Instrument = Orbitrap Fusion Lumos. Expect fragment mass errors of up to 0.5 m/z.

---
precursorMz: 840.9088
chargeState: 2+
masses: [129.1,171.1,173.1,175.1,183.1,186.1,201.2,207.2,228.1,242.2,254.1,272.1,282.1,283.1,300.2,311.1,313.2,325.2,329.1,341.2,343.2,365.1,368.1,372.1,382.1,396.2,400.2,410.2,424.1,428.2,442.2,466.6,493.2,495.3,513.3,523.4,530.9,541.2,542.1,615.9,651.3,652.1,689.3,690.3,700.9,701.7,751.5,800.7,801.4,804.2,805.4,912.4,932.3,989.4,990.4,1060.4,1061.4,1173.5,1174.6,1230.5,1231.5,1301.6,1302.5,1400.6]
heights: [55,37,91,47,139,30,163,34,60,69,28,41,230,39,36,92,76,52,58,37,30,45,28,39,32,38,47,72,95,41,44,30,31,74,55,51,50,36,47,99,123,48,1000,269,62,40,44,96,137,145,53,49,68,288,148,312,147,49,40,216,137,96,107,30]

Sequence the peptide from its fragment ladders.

The neutral mass calculated from the precursor m/z 840.9088 and charge 2+ is 1679.803 Da.

Starting from water plus a proton (19.018), the y series reads from the C-terminus:
y1 175.1: +156.1 = R
y3 365.1: +190.0 = a gap, perhaps C + S
y4 493.2: +128.1 = K/Q
y6 689.3: +196.1 = a gap, perhaps P + V
y7 804.2: +114.9 = D
y8 932.3: +128.1 = K/Q
y9 989.4: +57.1 = G
y10 1060.4: +71.0 = A
y11 1173.5: +113.1 = L/I
y12 1230.5: +57.0 = G
y13 1301.6: +71.1 = A
y14 1400.6: +99.0 = V
From the end of the y ladder to the whole peptide (MH+): 280.2 = unidentified residues

Sequence with mass gaps: (280.2 Da)VAGLAG(K/Q)D(196.1 Da)(K/Q)(190.0 Da)R. Each L may be isoleucine.

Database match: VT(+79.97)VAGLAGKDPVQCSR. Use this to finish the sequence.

280.2 = VT(+79.97) (calculated 280.082)
196.1 = PV (calculated 196.121)
190.0 = CS (calculated 190.041)
Whole peptide: calculated 1679.807 Da, measured 1679.803.

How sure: almost certain
Annotation: 689.3 -> y6+, 1060.4 -> y10+, 989.4 -> y9+, 690.3 -> y6+ isotope, 282.1 -> b3-H3PO4+, 1230.5 -> y12+, 990.4 -> y9+ isotope, 1061.4 -> y10+ isotope, 804.2 -> y7+, 183.1 -> b2-H3PO4+, 1231.5 -> y12+ isotope, 651.3 -> b8-H3PO4+, 615.9 -> y12++, 1301.6 -> y13+, 495.3 -> y9++, 410.2 -> b5-H3PO4+, 932.3 -> y8+, 700.9 -> y14++, 805.4 -> y7+ isotope, 523.4 -> b6-H3PO4+, 530.9 -> y10++, 1173.5 -> y11+, 175.1 -> y1+, 365.1 -> y3+, 1174.6 -> y11+ isotope, 493.2 -> y4+, 466.6 -> y8++, 1400.6 -> y14+